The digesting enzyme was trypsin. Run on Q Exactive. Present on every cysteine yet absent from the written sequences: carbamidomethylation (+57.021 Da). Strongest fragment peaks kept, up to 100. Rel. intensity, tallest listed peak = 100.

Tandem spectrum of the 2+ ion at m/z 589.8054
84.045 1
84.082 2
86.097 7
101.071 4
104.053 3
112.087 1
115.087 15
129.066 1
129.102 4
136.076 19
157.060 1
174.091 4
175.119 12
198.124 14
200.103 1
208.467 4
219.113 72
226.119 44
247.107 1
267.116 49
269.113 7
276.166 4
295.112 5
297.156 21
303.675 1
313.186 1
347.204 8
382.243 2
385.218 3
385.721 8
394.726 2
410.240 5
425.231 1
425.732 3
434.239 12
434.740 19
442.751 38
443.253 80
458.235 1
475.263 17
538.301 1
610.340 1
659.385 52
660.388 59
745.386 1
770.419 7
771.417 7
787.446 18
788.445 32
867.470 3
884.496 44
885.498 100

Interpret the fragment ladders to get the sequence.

For the precursor at m/z 589.8054 in charge state 2+, the neutral mass is 1177.596 Da.

With water plus a proton (19.018) as the starting point, the y ladder from the C-terminus reads:
y1 175.119: +156.101 = R
y2 276.166: +101.047 = T
y3 347.204: +71.038 = A
y4 475.263: +128.059 = Q
y6 659.385: +184.122 = maybe A + L/I; order not shown
y7 787.446: +128.061 = Q
y8 884.496: +97.050 = P
MH+ minus the last y ion: 294.11 = maybe F + M(+15.99), or M + Y; order not shown

That gives {294.11}PQ{184.122}QATR; these steps do not settle the rest.

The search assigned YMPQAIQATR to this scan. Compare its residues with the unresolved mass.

YM weighs 294.104, for the gap of 294.11.
AI weighs 184.121, for the gap of 184.122.
Whole peptide: calculated 1177.591 Da, measured 1177.596.

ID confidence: 0.99
Annotation: 84.045 (immonium Q-NH3); 86.097 (immonium L/I); 101.071 (immonium Q); 104.053 (immonium M); 112.087 (immonium R-NH3); 136.076 (immonium Y); 175.119 (y1); 267.116 (a2); 276.166 (y2); 295.112 (b2); 297.156 (int. PQA); 313.186 (int. QAI); 347.204 (y3); 385.218 (y7-H2O++); 410.240 (int. PQAI); 434.239 (y8-NH3++); 442.751 (y8++); 458.235 (y4-NH3); 475.263 (y4); 538.301 (int. PQAIQ); 659.385 (y6); 770.419 (y7-NH3); 787.446 (y7); 867.470 (y8-NH3); 884.496 (y8)